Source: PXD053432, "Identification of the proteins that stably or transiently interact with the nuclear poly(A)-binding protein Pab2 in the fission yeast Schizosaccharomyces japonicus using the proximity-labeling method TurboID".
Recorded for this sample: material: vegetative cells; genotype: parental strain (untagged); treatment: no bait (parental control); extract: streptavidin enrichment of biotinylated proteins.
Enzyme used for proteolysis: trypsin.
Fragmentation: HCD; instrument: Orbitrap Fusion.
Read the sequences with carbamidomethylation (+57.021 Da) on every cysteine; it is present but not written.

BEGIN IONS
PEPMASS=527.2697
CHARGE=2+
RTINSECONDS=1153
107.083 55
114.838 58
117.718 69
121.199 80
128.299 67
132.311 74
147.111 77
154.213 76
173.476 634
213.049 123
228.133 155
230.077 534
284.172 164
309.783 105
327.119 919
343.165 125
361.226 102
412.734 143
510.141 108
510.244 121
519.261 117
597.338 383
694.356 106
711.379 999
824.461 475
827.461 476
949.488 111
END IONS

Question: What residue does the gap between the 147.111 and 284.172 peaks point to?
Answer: Taking the difference yields 137.061, in agreement with histidine (H), residue mass 137.059.

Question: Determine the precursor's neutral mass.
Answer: Neutral mass = 2 × (m/z − 1.00728) = 1052.525 Da.

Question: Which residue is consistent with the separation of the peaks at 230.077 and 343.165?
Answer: Measured gap 113.088 versus residue mass 113.084: a match to leucine or isoleucine (L/I).

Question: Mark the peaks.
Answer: 147.111 [y1 +K], 284.172 [y2 +H], 597.338 [y5 +AEL], 711.379 [y6 +N], 824.461 [y7 +L], 412.734 [y7^2], 230.077 [b2 +DN], 343.165 [b3 +L], 694.356 [y6-17], 213.049 [b2-17], 228.133 [int(NL)]

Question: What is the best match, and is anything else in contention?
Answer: DNLNAELHK
Confidence: 99%

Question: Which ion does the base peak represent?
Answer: The ion observed at m/z 711.379 is y6. It represents the last 6 residues (NAELHK), charge 1+.